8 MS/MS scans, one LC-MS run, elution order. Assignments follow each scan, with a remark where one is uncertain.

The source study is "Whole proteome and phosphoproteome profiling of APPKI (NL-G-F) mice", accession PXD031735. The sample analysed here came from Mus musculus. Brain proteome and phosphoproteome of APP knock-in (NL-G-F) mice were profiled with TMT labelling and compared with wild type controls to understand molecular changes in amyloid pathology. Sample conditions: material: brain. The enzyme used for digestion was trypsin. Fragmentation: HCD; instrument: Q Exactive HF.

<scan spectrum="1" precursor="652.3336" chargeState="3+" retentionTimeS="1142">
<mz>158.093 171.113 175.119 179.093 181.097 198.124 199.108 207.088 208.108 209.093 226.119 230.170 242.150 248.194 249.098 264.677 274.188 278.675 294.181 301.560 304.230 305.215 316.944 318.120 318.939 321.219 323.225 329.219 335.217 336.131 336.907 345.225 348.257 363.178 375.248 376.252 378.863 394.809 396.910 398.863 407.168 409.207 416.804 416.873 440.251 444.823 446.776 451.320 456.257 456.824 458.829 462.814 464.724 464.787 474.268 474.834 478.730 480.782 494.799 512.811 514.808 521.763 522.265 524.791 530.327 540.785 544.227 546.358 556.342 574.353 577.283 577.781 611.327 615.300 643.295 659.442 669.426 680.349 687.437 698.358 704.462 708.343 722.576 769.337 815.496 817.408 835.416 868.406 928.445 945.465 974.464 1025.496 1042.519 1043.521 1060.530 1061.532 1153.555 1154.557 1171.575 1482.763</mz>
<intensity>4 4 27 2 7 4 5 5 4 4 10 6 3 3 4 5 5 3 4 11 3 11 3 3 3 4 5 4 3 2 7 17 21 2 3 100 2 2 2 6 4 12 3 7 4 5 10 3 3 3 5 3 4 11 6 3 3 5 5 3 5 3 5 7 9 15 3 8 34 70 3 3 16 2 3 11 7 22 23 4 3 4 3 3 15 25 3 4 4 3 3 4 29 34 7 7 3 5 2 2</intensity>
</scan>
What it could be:
* (tmtpro)-APTIQPQHS(ph)HEAVR (prob. 99%)
Chemical formula: C75[13C]7H133N24[15N]2O27P
Interpreted peaks:
y1-NH3 158.093
int AV 171.113
y1 175.119
int PT-H2O 181.097
int QP-CO 198.124
int PT 199.108
int QP 226.119
int IQ 242.150
y2 274.188
intact tag 305.215
y3 345.225
a1 348.257
int PQH 363.178
b1 376.252
y7-H3PO4++ 409.207
int PTIQ 440.251
y4-H2O 456.257
y4 474.268
y9-H3PO4++ 521.763
a3 546.358
b3-H2O 556.342
b3 574.353
y5 611.327
a4 659.442
b4-H2O 669.426
y6-H3PO4 680.349
b4 687.437
b5 815.496
y7-H3PO4 817.408
y8-H3PO4 945.465
y9-H3PO4 1042.519
y9-H3PO4 M+1 1043.521

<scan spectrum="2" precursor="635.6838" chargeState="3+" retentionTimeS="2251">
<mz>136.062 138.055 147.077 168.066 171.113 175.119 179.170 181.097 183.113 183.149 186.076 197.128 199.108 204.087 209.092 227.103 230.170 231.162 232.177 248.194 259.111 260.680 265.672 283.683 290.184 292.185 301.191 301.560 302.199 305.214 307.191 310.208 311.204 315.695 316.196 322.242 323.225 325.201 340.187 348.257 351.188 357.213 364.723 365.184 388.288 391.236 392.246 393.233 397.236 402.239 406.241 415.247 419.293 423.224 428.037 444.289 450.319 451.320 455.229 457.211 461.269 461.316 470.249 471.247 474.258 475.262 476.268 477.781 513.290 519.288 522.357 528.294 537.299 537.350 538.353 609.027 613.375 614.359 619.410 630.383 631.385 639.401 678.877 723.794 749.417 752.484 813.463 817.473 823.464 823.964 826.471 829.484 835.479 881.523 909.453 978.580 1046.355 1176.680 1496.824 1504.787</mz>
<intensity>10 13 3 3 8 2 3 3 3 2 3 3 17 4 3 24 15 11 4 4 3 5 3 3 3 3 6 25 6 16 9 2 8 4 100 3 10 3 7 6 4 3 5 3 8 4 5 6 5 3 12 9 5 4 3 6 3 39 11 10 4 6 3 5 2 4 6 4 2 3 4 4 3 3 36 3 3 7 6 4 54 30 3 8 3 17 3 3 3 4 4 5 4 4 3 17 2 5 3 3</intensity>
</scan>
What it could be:
* (tmtpro)-RST(ph)PTPELTSK(tmtpro) (prob. 70%)
* (tmtpro)-RS(ph)TPTPELTSK(tmtpro) (prob. 30%)
The peaks do not settle the modification site.
Interpreted peaks under the best match:
int PT-CO 171.113
int PT-H2O 181.097
int PT 199.108
int PE-H2O 209.092
int PE 227.103
b1++ 231.162
b2-H2O++ 265.672
intact tag 305.214
b3-H3PO4++ 316.196
int PEL 340.187
b4-H3PO4++ 364.723
b3++ 365.184
b5-H3PO4++ 415.247
y1 451.320
b5-H2O++ 455.229
b1 461.316
b7-H3PO4++ 528.294
y2 538.353
b3-H3PO4 631.385
y3 639.401
b10-H3PO4++ 678.877
y4 752.484
b5-H3PO4 829.484
y5 881.523
b5-H2O 909.453
y6 978.580
y8 1176.680

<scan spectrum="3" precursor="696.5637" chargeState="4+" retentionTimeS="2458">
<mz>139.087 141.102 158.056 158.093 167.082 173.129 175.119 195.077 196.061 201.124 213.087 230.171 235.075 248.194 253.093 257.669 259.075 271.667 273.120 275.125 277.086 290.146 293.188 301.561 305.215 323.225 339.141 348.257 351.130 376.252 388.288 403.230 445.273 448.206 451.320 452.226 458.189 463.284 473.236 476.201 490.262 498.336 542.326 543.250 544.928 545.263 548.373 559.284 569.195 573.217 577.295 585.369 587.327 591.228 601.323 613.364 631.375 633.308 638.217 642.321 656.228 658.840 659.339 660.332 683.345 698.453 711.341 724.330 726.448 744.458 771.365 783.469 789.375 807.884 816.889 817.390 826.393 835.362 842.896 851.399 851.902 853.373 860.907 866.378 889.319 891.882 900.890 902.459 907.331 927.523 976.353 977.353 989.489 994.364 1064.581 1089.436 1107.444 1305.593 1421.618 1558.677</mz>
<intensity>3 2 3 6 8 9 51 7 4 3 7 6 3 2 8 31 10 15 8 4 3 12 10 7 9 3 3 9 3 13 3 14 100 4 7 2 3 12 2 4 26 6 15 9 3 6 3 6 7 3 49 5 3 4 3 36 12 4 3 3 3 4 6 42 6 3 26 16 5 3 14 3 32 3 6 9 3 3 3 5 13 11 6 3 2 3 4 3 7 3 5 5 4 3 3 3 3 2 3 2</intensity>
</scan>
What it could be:
* (tmtpro)-AS(ph)PALGSGHHDGSGDSLEM(ox)SSLDR (prob. 99%)
Chemical formula: C103[13C]7H177N32[15N]2O46PS
Interpreted peaks:
y1-NH3 158.093
int SL-CO 173.129
y1 175.119
int SL 201.124
int M(ox)S 235.075
int HD 253.093
int EM(ox)-H2O 259.075
y2-NH3 273.120
int HH 275.125
int EM(ox) 277.086
y2 290.146
intact tag 305.215
int GSGH 339.141
a1 348.257
b1 376.252
y3 403.230
b2-H3PO4 445.273
y4-NH3 473.236
y4 490.262
b3-H3PO4 542.326
b2 543.250
y5-H2O 559.284
y5 577.295
b10-H3PO4++ 601.323
b4-H3PO4 613.364
b11-H3PO4++ 658.840
b11-H3PO4++ M+1 659.339
y6-CH4SO 660.332
a4 683.345
b4 711.341
y6 724.330
b5-H3PO4 726.448
b6-H3PO4 783.469
y7-CH4SO 789.375
b15-H3PO4++ 816.889
b15-H3PO4++ M+1 817.390
y7-H2O 835.362
y7 853.373
y8-CH4SO 902.459
b8-H3PO4 927.523
y9-CH4SO 989.489
b9-H3PO4 1064.581
y13-CH4SO 1305.593

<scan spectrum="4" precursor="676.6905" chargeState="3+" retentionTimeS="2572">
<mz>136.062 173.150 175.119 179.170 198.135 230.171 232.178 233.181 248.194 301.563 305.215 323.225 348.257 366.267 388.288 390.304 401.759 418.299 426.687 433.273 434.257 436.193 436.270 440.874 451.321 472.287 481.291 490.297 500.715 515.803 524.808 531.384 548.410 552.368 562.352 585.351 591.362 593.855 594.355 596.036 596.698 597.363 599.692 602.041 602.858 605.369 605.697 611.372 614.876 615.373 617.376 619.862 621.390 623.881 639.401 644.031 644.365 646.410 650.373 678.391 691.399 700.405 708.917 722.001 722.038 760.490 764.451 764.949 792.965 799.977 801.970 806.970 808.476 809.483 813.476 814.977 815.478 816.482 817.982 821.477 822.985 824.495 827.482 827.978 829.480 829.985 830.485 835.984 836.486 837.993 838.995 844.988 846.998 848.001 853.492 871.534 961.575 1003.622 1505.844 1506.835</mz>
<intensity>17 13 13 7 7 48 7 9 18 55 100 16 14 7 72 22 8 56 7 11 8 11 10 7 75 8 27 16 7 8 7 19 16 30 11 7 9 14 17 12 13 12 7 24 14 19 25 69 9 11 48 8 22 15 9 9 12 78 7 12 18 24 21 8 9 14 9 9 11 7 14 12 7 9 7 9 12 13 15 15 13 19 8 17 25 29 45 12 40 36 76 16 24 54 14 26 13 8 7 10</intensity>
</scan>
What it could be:
* (tmtpro)-LLDRS(ph)PS(ph)RSTK(tmtpro) (prob. 90%)
* (tmtpro)-LLDRS(ph)PSRS(ph)TK(tmtpro) (prob. 10%)
The peaks do not settle the modification site.
Chemical formula: C68[13C]14H146N20[15N]4O30P2
Interpreted peaks under the best match:
intact tag 305.215
a1 390.304
b4++ 401.759
b1 418.299
b5-H3PO4++ 436.270
y1 451.321
y6-H3PO4++ 481.291
b2 531.384
y2 552.368
y3-H2O 621.390
y3 639.401
precursor-H3PO4+++ 644.031
precursor-H3PO4+++ M+1 644.365
b3 646.410
b5-H3PO4 871.534
y6-H3PO4 961.575

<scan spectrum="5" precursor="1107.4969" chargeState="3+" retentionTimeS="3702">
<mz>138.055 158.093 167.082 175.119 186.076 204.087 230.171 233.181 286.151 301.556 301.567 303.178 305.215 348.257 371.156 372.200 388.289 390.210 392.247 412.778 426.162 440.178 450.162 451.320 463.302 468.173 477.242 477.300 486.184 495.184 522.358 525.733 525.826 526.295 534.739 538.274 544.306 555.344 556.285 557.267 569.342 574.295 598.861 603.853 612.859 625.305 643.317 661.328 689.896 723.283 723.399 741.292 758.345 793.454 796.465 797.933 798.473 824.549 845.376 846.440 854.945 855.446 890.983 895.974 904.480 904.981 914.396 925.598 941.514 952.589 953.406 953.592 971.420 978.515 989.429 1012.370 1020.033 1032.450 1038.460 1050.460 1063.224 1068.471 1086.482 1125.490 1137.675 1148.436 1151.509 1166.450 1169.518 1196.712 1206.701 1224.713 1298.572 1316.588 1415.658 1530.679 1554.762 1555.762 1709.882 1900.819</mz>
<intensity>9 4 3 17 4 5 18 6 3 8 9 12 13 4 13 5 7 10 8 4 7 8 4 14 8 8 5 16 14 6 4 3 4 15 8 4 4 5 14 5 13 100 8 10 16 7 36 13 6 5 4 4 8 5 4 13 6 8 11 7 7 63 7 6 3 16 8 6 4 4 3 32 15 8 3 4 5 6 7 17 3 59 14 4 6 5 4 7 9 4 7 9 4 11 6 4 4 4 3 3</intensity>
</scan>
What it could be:
* (tmtpro)-SK(tmtpro)EPSSPGTDDVFT(ph)PGSSDS(ph)PSSQR (prob. 99%)
Chemical formula: C120[13C]14H214N32[15N]4O57P2
Interpreted peaks:
y1-NH3 158.093
y1 175.119
y2-NH3 286.151
y2 303.178
intact tag 305.215
int PGTD 371.156
y3-H2O 372.200
y3 390.210
b1 392.247
b2++ 412.778
y4 477.242
b3++ 477.300
int PGTDD 486.184
b4++ 525.826
y5-H2O 556.285
y5-NH3 557.267
b5++ 569.342
y5 574.295
b6-H2O++ 603.853
b6++ 612.859
y6-H3PO4 643.317
b8++ 689.896
y6-H2O 723.283
y6 741.292
y7-H3PO4 758.345
b10++ 797.933
b2 824.549
y8-H3PO4 845.376
b11-H2O++ 846.440
b11++ 855.446
b12-H2O++ 895.974
b12++ 904.981
a3 925.598
b3 953.592
b13++ 978.515
y10-H3PO4 989.429
y9-H2O 1012.370
b14-H3PO4++ 1020.033
y11-H3PO4 1086.482
b5 1137.675
y11-H2O 1166.450
a6 1196.712
b6-H2O 1206.701
b6 1224.713
b11 1709.882

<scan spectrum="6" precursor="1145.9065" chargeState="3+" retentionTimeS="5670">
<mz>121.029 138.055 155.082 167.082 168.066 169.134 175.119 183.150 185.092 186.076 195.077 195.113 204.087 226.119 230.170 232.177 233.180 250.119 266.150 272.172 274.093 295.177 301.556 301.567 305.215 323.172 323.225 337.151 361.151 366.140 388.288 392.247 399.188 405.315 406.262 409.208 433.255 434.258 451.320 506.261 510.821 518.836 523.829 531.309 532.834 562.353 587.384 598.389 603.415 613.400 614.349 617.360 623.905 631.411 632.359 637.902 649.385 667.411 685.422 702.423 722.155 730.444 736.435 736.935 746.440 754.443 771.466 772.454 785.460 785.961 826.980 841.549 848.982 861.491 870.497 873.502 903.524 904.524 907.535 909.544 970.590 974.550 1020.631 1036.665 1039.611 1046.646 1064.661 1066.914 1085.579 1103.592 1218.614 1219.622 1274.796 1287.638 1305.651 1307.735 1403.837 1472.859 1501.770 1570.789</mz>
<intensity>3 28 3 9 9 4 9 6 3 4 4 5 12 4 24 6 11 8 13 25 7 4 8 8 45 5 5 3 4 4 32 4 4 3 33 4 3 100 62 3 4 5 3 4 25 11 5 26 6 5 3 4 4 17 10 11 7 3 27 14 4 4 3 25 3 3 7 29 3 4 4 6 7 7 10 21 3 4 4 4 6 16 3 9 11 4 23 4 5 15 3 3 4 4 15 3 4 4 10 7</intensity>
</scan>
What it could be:
* (tmtpro)-EPTK(tmtpro)PLES(ph)PTS(ph)PVSNETTSSFK(tmtpro) (prob. 80%)
* (tmtpro)-EPTK(tmtpro)PLES(ph)PT(ph)SPVSNETTSSFK(tmtpro) (prob. 15%)
The peaks do not settle the modification site.
Interpreted peaks under the best match:
intact tag 305.215
a1 406.262
b1 434.258
y1 451.320
b4-H2O++ 523.829
b2 531.309
b4++ 532.834
y2 598.389
int PTK(tmtpro)-H2O 613.400
b3-H2O 614.349
int PTK(tmtpro) 631.411
b3 632.359
b6++ 637.902
y3-H2O 667.411
y3 685.422
b7++ 702.423
b8-H3PO4++ 736.935
y4-H2O 754.443
y4 772.454
b9-H3PO4++ 785.460
b9-H3PO4++ M+1 785.961
int PTK(tmtpro)PL 841.549
y5 873.502
int PTK(tmtpro)PLE 970.590
y6 974.550
a4 1036.665
b4-H2O 1046.646
b4 1064.661
y7-H2O 1085.579
y7 1103.592
b6 1274.796
y9-NH3 1287.638
b7 1403.837
b8-H3PO4 1472.859

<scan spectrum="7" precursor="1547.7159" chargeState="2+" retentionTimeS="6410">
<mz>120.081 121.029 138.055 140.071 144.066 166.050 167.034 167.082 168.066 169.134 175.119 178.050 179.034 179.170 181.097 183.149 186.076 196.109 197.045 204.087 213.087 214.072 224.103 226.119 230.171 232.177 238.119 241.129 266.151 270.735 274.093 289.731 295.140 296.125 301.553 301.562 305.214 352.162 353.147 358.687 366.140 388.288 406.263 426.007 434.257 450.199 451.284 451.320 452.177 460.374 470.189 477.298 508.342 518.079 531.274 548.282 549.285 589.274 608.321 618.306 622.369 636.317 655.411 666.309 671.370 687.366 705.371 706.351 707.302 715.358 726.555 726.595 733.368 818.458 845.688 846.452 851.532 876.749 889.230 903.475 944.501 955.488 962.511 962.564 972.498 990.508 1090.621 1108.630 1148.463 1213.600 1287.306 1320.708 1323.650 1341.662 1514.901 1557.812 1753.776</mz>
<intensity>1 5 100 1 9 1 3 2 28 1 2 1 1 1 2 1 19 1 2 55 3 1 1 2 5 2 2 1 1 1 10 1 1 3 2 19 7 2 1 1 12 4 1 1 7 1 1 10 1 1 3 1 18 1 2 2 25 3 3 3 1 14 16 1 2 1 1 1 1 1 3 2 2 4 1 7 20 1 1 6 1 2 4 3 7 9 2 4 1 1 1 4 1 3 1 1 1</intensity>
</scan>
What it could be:
* (tmtpro)-EDSPLGSPGS(ph)QPGT(ph)PDEQPVFGK(tmtpro) (prob. 90%)
* (tmtpro)-EDSPLGS(ph)PGSQPGT(ph)PDEQPVFGK(tmtpro) (prob. 10%)
The peaks do not settle the modification site.
Chemical formula: C116[13C]14H204N28[15N]4O50P2
Interpreted peaks under the best match:
F immonium 120.081
intact tag 305.214
a1 406.263
b1 434.257
y1 451.320
int PDEQ 470.189
y2 508.342
b2-H2O 531.274
b2 549.285
a3 608.321
b3-H2O 618.306
b3 636.317
y3 655.411
int PDEQPV 666.309
a4 705.371
b4-H2O 715.358
b4 733.368
a5 818.458
b5 846.452
y5 851.532
b6 903.475
a7 962.511
y6-NH3 962.564
b7-H2O 972.498
b7 990.508
y7-H2O 1090.621
y7 1108.630
b10-H3PO4 1213.600
y9 1320.708
b11-H3PO4 1341.662
y12-H3PO4 1557.812

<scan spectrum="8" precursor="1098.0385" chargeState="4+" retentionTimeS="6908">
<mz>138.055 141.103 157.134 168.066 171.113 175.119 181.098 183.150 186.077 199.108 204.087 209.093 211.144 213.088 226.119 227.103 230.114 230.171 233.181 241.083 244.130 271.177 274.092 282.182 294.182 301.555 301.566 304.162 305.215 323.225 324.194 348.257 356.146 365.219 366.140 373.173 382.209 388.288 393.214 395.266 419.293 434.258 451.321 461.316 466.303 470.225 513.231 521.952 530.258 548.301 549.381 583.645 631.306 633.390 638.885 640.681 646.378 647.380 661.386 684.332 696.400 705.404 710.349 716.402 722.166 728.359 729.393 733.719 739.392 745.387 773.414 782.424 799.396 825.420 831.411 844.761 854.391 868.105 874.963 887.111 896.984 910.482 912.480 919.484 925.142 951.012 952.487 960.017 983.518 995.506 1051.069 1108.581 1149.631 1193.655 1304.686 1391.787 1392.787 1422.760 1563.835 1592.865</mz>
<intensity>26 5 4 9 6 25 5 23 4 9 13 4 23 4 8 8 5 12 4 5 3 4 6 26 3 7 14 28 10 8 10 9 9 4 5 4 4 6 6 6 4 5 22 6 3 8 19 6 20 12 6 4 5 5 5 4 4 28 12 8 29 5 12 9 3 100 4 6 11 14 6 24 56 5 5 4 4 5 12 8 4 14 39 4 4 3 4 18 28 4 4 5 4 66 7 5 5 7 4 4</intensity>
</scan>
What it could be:
* (tmtpro)-RADS(ph)K(tmtpro)QNGDANAVLS(ph)DEEGAGLTQPLALAPTPEER (prob. 90%)
Chemical formula: C166[13C]14H298N48[15N]4O70P2
Interpreted peaks:
int AV 171.113
y1 175.119
int PT-H2O 181.098
int PL-CO 183.150
int PT 199.108
int PE-H2O 209.093
int PL 211.144
int QP 226.119
int PE 227.103
int TQ 230.114
int PLA 282.182
y2 304.162
intact tag 305.215
b3++ 324.194
int PEE 356.146
int PLAL 395.266
b1 461.316
int PLALA 466.303
y4-NH3 513.231
y4 530.258
y5 631.306
b6-H3PO4++ 638.885
b3 647.380
y6-H2O 710.349
b4-H3PO4 716.402
y6 728.359
y7 799.396
y8 912.480
y9 983.518
y11 1193.655
y12-NH3 1304.686
y13 1422.760
y15 1592.865